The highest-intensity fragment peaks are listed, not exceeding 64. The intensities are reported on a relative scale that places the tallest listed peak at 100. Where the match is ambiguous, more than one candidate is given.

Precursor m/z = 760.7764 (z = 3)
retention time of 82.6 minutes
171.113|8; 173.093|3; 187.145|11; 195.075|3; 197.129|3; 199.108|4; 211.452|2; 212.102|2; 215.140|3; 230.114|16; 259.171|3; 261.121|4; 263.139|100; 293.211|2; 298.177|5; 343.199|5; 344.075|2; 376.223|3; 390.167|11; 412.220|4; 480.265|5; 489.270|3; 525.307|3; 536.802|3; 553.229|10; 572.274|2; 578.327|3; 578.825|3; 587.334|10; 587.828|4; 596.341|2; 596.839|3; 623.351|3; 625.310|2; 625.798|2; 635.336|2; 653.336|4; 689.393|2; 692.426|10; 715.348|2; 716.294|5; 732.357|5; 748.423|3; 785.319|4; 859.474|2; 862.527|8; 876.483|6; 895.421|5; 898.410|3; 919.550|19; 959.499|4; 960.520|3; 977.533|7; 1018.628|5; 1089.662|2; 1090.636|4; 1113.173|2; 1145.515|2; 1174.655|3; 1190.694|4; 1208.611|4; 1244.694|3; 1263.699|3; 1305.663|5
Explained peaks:
a_2	171.113
b_2	199.108
y_3	293.211
int(LQT)	343.199
y_13-NH3^2+	587.334
b_6	635.336
y_7	692.426
b_7	748.423
y_9	862.527
b_8	876.483
y_10	919.550
b_9-NH3	960.520
b_9	977.533
y_11	1018.628
y_12	1089.662
b_11-NH3	1174.655
y_13	1190.694
b_12-H2O	1244.694
Best match: TPPPELLQTLTAVGGIGQLTAAK(+4.03)
Match confidence: 0.99
Mods: a SILAC label on K23 | Formula: C102H170[2H]4N26O32 | Precursor error: +1.5 ppm | Share of listed intensity explained: 27% | Bond coverage: 12 of 22 | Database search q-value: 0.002 | Taxon: Homo sapiens | Neutral mass: 2279.307 Da

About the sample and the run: Biological source: Homo sapiens. Recorded for this sample: strain: HAP1; material: cells; dose: 5 µM; time: 4 hours; extract: diGly (ubiquitin remnant) peptide enrichment. Proteins were proteolysed with trypsin. The instrument was Q Exactive Plus, and the fragmentation method was HCD.